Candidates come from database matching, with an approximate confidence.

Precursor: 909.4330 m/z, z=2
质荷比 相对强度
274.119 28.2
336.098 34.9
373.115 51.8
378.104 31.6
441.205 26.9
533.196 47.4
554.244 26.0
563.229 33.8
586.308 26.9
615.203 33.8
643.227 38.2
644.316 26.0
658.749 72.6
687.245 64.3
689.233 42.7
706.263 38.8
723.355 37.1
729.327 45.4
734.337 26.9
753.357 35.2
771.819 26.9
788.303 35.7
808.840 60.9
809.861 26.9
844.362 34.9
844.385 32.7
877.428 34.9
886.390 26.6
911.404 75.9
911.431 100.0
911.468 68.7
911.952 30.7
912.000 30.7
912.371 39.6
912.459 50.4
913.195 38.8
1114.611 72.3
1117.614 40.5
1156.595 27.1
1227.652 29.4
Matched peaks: y5-NH3 = 586.308 | b3-H2O = 373.115 | b6-H2O = 687.245 | b8-H2O = 912.371
Proposed sequence: ENM[+15.9949]AGWPQVVSEDIVK
How sure: 0.60

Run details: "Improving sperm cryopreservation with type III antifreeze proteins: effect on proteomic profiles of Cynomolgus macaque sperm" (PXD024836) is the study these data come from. Sample conditions: organism: Macaca fascicularis; material: sperm. Enzymatic digestion was performed using trypsin. Spectra were acquired on timsTOF Pro.